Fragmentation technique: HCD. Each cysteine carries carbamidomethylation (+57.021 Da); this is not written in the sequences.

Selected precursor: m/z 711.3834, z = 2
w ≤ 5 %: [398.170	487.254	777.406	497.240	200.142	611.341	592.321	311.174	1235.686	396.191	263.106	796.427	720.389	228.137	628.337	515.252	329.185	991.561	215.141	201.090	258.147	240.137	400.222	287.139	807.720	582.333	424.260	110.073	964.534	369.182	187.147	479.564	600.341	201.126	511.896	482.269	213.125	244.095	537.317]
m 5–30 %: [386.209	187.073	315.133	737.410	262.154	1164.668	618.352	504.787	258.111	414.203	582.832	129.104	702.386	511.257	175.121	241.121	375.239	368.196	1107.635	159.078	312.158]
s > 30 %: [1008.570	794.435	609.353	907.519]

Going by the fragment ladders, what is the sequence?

A precursor at m/z 711.3834 with charge 2+ means a neutral mass of 1420.752 Da.

The y series goes from the C-terminus, and its starting value is water plus a proton (19.018):
y1 175.121: +156.103 = R
y2 262.154: +87.033 = S
y3 375.239: +113.085 = L/I
y5 609.353: +234.114 = a gap (could be A + Y, or F + S, or H + P, in either order)
y6 737.410: +128.057 = Q
y7 794.435: +57.025 = G
y8 907.519: +113.084 = L/I
y9 1008.570: +101.051 = T
y10 1107.635: +99.065 = V
y11 1164.668: +57.033 = G
What remains between the final y ion and the whole peptide (MH+)? 257.09 = a gap (could be C(+57.02) + P, or E + Q, in either order)

b ladder from the N-terminus, baseline proton = 1.007:
b 187.073: +186.066 = a gap (could be W, or A + D, or E + G, in either order)
b 258.111: +71.038 = A
b 315.133: +57.022 = G
b 414.203: +99.070 = V
b 515.252: +101.049 = T
b 628.337: +113.085 = L/I

Partial sequence: <186.066>AGVTLGQ<234.114>LSR. Mass does not tell L from I, so L stands for either.

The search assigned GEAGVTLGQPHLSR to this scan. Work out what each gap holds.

186.066 = GE (calculated 186.064)
234.114 = PH (calculated 234.112)
Whole peptide: calculated 1420.742 Da, measured 1420.752.

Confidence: confident
Annotation: 1008.570 is y9; 794.435 is y7; 609.353 is y5; 907.519 is y8; 386.209 is a5; 187.073 is b2; 315.133 is b4; 737.410 is y6; 262.154 is y2; 1164.668 is y11; 618.352 is y12++; 504.787 is y9++; 258.111 is b3; 414.203 is b5; 582.832 is y11++; 702.386 is precursor-H2O++; 175.121 is y1; 375.239 is y3; 1107.635 is y10; 159.078 is a2; 487.254 is a6; 777.406 is y7-NH3; 497.240 is b6-H2O; 592.321 is y5-NH3; 396.191 is b5-H2O; 720.389 is y6-NH3; 228.137 is int. AGV; 628.337 is b7; 515.252 is b6; 329.185 is int. AGVT; 215.141 is int. TL; 201.090 is int. EA; 258.147 is int. GVT; 240.137 is int. GVT-H2O; 400.222 is int. TLGQ; 287.139 is a4; 110.073 is immonium H; 187.147 is int. TL-CO; 600.341 is a7; 201.126 is int. VT